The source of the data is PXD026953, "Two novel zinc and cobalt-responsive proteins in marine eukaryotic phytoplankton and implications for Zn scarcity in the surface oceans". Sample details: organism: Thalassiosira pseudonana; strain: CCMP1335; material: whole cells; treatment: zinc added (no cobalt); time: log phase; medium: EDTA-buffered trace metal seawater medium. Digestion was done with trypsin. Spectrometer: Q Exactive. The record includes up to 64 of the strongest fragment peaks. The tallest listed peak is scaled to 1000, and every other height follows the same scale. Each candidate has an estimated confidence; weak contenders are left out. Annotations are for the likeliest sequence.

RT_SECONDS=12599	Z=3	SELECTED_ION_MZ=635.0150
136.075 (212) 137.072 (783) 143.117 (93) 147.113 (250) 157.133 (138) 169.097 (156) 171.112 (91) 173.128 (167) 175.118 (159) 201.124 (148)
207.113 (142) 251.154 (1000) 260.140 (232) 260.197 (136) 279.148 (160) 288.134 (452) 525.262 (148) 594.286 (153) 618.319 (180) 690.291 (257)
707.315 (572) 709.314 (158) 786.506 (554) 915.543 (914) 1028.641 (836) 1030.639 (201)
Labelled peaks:
147.113 y1+ +K
260.197 y2+ +L
786.506 y7+
915.543 y8+ +E
1028.641 y9+ +I
288.134 b2+ +TW
707.315 b6+
690.291 b6-NH3+
260.140 a2+
169.097 internal PA
Proposed peptide: TWSFANPAIESVQVLLK
Est. probability: 0.90
Chemical formula: C89H139N21O25; Calculated monoisotopic mass: 1902.0251 Da; Precursor error: -1.0 ppm; Intensity explained: 53%; Order not shown by the fragments: T1-W2, S3-N6, P7-A8, S11-L15